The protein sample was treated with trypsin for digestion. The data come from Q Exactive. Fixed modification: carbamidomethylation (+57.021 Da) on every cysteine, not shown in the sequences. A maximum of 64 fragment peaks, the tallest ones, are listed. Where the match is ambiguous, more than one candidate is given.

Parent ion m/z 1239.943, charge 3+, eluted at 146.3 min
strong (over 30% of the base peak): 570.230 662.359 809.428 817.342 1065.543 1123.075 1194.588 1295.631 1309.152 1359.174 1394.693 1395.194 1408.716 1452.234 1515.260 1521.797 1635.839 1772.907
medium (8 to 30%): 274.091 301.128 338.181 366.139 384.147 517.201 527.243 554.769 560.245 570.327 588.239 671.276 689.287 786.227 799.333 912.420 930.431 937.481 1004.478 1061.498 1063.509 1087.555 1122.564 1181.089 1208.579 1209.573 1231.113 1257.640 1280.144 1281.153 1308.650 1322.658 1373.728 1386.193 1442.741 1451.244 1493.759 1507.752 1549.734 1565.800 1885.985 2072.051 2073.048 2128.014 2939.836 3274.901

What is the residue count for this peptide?
Length: 35 residues.

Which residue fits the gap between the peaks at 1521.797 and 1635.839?
Between the peaks lies a gap of 114.042, matching asparagine (N), for which the residue mass is 114.043.

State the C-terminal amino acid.
R, arginine.

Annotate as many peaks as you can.
338.181 -> y2 +YR, 662.359 -> y6, 809.428 -> y7 +F, 937.481 -> y8 +Q, 1065.543 -> y9 +Q, 1194.588 -> y10 +E, 1295.631 -> y11 +T, 1408.716 -> y12 +I, 1521.797 -> y13 +L, 1635.839 -> y14 +N, 1772.907 -> y15 +H, 1885.985 -> y16 +I, 2072.051 -> y18 +GE, 1122.564 -> y20++ +AT, 1280.144 -> y23++ +VTD, 1308.650 -> y24++ +G, 1359.174 -> y25++ +T, 1394.693 -> y26++ +A, 1451.244 -> y27++ +I, 1515.260 -> y28++ +Q, 1565.800 -> y29++ +T, 588.239 -> b6, 689.287 -> b7 +T, 817.342 -> b8 +Q, 930.431 -> b9 +I, 1386.193 -> y26-NH3++, 384.147 -> b5-H2O, 570.230 -> b6-H2O, 671.276 -> b7-H2O, 799.333 -> b8-H2O, 912.420 -> b9-H2O, 560.245 -> a6, 301.128 -> int GGW, 1123.075 -> y20++ M+1, 1309.152 -> y24++ M+1, 1395.194 -> y26++ M+1, 2073.048 -> y18 M+1

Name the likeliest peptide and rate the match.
{"TADGGWTQIATGVTDATGEIHNLITEQQFPAGVYR": "99%"}